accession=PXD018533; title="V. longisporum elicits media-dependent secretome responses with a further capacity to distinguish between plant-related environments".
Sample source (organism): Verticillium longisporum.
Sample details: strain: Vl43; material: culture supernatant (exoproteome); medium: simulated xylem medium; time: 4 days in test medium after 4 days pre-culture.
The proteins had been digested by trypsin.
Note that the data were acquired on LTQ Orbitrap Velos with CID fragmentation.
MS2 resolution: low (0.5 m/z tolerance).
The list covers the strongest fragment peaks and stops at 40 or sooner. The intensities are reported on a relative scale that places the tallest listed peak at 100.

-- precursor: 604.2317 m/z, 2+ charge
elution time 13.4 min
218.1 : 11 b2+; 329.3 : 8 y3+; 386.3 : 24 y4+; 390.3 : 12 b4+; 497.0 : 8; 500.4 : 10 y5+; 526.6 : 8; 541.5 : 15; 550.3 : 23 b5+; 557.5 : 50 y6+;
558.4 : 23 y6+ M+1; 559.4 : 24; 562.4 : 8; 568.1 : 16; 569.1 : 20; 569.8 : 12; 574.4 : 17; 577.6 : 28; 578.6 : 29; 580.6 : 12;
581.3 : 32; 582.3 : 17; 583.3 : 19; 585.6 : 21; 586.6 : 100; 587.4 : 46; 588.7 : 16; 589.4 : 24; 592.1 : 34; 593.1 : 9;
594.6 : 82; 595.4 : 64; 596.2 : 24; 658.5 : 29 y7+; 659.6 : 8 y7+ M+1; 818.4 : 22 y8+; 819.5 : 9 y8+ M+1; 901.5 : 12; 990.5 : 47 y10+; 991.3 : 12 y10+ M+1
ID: GC[Carbamidomethyl]GDC[Carbamidomethyl]TGNGGPR, 99%
Formula: C43H70N18O19S2
Theoretical neutral mass: 1206.4506 Da
Share of listed intensity explained: 29%
Bonds covered: 7 of 11
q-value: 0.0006
Measured neutral mass: 1206.449 Da